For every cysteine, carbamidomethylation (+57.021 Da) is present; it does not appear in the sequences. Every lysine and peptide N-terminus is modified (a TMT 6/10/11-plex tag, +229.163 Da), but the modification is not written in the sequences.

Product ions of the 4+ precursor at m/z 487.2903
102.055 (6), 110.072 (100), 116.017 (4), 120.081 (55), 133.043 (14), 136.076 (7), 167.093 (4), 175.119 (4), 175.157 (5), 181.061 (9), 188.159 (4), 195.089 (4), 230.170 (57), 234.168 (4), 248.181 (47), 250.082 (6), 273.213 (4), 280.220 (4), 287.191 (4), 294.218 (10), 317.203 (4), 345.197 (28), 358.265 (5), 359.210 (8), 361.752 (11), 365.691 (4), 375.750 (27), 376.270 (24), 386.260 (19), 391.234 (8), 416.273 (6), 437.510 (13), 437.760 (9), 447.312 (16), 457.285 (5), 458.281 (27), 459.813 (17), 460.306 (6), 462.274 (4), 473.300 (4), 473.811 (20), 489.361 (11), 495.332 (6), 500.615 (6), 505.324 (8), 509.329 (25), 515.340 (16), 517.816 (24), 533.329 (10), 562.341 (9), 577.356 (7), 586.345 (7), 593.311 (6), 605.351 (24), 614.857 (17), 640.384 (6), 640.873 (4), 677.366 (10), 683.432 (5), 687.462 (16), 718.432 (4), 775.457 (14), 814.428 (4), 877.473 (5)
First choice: N[Deamidated]LFLGHKDDAK
Conf.: firm
Other candidates: none
Precursor mass error: +4.1 ppm
Explained intensity: 50%
Neutral mass: 1945.132 Da
Matched peaks: 110.07 -> immonium H, 230.17 -> intact tag, 120.08 -> immonium F, 345.20 -> b1, 458.28 -> b2, 517.82 -> y5++, 605.35 -> b3, 614.86 -> y7++, 447.31 -> y2, 775.46 -> b5, 677.37 -> y4, 562.34 -> y3, 391.23 -> y6+++, 586.35 -> y6++, 577.36 -> a3, 500.62 -> b9+++, 358.27 -> y1-H2O, 167.09 -> internal-GH-CO, 718.43 -> b4, 317.20 -> a1, 462.27 -> b8+++, 195.09 -> internal-GH

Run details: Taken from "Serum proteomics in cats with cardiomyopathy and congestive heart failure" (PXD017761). Derived from Felis catus. Sample details: material: serum. Protein digestion was performed with trypsin. Instrument of acquisition: Q Exactive.